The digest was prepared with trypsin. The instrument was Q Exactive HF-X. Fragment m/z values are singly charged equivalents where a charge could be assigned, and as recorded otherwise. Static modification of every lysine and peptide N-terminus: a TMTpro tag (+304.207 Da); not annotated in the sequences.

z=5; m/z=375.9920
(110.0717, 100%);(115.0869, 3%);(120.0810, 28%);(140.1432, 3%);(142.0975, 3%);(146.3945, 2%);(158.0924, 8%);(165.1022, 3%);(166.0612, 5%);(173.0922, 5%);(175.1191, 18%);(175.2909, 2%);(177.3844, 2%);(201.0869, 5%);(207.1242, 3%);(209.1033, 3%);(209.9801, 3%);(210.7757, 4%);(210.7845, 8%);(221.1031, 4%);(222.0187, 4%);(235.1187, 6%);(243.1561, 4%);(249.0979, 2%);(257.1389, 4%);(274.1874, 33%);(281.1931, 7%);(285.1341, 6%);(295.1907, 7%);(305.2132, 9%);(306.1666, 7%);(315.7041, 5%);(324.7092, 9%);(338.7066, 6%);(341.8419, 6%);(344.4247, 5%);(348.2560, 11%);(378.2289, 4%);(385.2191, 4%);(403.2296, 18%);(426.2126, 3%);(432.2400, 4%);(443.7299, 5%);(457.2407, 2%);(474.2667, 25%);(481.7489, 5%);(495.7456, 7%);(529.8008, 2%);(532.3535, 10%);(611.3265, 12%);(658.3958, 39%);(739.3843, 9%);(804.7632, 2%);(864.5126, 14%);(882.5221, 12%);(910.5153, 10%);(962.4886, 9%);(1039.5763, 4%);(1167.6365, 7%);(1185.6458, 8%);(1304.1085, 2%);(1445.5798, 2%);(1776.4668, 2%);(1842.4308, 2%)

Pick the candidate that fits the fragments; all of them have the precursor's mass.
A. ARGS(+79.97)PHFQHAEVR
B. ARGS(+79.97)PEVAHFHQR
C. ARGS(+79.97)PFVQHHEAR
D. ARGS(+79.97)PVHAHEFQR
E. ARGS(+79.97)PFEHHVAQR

Final answer: A, ARGS(+79.97)PHFQHAEVR.

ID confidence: confident, 99%
Peak identities:
y1+ 175.1191
y2+ 274.1874
y3+ 403.2296
y4+ 474.2667
y5+ 611.3265
y5++ 306.1666
y6+ 739.3843
y7++ 443.7299
y8+++ 341.8419
b2+ 532.3535
b3++ 295.1907
b6++ 495.7456
y1-NH3+ 158.0924
y3-H2O+ 385.2191
y4-NH3+ 457.2407
b4-H3PO4+ 658.3958
b5-H3PO4++ 378.2289
b7-H3PO4+ 1039.5763
b8-H3PO4+ 1167.6365
a1+ 348.2560
int(AE-CO) 173.0922
int(AE) 201.0869
int(PH-CO) 207.1242
int(HA) 209.1033
int(PH) 235.1187
int(HF-CO) 257.1389
int(HF) 285.1341
imm(H) 110.0717
imm(F) 120.0810
tag ion 305.2132